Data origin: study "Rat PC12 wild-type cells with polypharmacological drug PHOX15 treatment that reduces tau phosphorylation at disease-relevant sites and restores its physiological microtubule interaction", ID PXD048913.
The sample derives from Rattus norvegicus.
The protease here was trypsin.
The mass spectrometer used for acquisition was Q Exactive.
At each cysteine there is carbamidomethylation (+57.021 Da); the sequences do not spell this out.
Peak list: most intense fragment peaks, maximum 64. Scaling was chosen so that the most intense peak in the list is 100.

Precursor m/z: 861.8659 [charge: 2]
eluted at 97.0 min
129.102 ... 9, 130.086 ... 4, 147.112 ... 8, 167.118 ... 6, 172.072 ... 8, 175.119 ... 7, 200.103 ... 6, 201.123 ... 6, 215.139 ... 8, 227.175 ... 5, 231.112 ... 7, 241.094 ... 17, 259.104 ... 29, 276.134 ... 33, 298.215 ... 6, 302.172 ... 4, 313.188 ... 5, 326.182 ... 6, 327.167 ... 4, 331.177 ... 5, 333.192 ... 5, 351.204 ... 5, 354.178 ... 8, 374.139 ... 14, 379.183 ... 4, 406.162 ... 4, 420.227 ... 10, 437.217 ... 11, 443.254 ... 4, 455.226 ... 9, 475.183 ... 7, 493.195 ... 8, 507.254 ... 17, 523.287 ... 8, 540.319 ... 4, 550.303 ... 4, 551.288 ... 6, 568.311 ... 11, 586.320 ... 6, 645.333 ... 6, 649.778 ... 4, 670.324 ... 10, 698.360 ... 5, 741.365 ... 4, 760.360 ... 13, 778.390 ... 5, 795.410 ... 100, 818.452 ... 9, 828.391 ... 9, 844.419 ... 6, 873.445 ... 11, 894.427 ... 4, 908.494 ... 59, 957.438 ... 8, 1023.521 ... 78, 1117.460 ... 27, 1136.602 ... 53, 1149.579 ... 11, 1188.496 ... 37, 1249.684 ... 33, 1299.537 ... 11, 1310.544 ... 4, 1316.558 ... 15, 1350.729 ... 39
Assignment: AGFMQACESAYSSWK 99%
PTMs: only the fixed ones; Formula: C75H107N19O24S2; Theoretical neutral mass: 1721.7178 Da; Precursor error: -0.3 ppm; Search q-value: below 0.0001; Source protein: Proton-activated chloride channel (Pacc1, Q66H28); Species: Rattus norvegicus; Residues the ladder does not order: A1-F3
Peaks accounted for:
129.102 ... 9 "y1-H2O", 130.086 ... 4 "y1-NH3", 147.112 ... 8 "y1", 167.118 ... 6 "?", 172.072 ... 8 "?", 175.119 ... 7 "?", 200.103 ... 6 "?", 201.123 ... 6 "?", 215.139 ... 8 "?", 227.175 ... 5 "?", 231.112 ... 7 "?", 241.094 ... 17 "?", 259.104 ... 29 "?", 276.134 ... 33 "b3", 298.215 ... 6 "?", 302.172 ... 4 "?", 313.188 ... 5 "?", 326.182 ... 6 "?", 327.167 ... 4 "?", 331.177 ... 5 "?", 333.192 ... 5 "y2", 351.204 ... 5 "?", 354.178 ... 8 "?", 374.139 ... 14 "?", 379.183 ... 4 "?", 406.162 ... 4 "?", 420.227 ... 10 "y3", 437.217 ... 11 "?", 443.254 ... 4 "?", 455.226 ... 9 "?", 475.183 ... 7 "?", 493.195 ... 8 "?", 507.254 ... 17 "y4", 523.287 ... 8 "?", 540.319 ... 4 "?", 550.303 ... 4 "?", 551.288 ... 6 "?", 568.311 ... 11 "?", 586.320 ... 6 "?", 645.333 ... 6 "?", 649.778 ... 4 "y11-H2O++", 670.324 ... 10 "y5", 698.360 ... 5 "?", 741.365 ... 4 "y6", 760.360 ... 13 "?", 778.390 ... 5 "?", 795.410 ... 100 "?", 818.452 ... 9 "?", 828.391 ... 9 "y7", 844.419 ... 6 "?", 873.445 ... 11 "?", 894.427 ... 4 "?", 908.494 ... 59 "?", 957.438 ... 8 "y8", 1023.521 ... 78 "?", 1117.460 ... 27 "y9", 1136.602 ... 53 "?", 1149.579 ... 11 "?", 1188.496 ... 37 "y10", 1249.684 ... 33 "?", 1299.537 ... 11 "y11-NH3", 1310.544 ... 4 "?", 1316.558 ... 15 "y11", 1350.729 ... 39 "?"
Likely interfering peptide: GNSLTLIDLPGHESLR/2 at m/z 861.46, with b2 172.072, y1 175.119, b3 259.104, b6 586.320, y6 698.360, y7 795.410, y8 908.494, y9 1023.521, y10 1136.602, y11 1249.684, y12 1350.729